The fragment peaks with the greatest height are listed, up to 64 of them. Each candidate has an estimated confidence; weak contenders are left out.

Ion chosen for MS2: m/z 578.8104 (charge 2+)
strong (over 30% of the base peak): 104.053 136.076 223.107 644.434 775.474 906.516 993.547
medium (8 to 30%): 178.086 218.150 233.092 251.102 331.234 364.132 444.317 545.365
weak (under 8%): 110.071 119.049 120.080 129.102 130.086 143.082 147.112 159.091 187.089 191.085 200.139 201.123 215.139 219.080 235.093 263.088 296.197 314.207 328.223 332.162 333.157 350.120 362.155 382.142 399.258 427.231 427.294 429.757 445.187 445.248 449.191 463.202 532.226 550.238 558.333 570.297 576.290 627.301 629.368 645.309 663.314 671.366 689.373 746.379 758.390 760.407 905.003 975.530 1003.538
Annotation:
y1	147.112
y2	218.150
y3	331.234
y4	444.317
y5	545.365
y6	644.434
y7	775.474
y8	906.516
y9	993.547
b2	251.102
b3	382.142
y1-H2O	129.102
y1-NH3	130.086
y2-H2O	200.139
y2-NH3	201.123
y3-NH3	314.207
y4-NH3	427.294
y8-NH3(2+)	445.248
y9-H2O	975.530
b2-H2O	233.092
b3-H2O	364.132
a2	223.107
precursor-NH3(2+)	570.297
int SM-CO	191.085
int TL	215.139
int SM	219.080
int MM-CO	235.093
int MM	263.088
int TLL	328.223
int MVT	332.162
int SMM	350.120
int MMV	362.155
int TLLA	399.258
int SMMV	449.191
int MMVT	463.202
immonium M	104.053
immonium Y	136.076
Shortlist:
- YSMMVTLLAK (99%)
Modifications: none; Chemical formula: C52H89N11O14S2; Precursor error: +2.6 ppm; Share of listed intensity explained: 87%; From protein: Uncharacterized protein (Amuc_0126, B2ULS6); Location: 435-444

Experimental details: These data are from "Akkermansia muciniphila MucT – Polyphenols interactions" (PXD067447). Material from Akkermansia muciniphila ATCC BAA-835 was analysed. The sample: strain: MucT (ATCC BAA-835); material: cells; medium: basal medium; treatment: vehicle control; time: 21 h. Protein digestion was performed with trypsin. Acquisition: HCD on Orbitrap Exploris 480.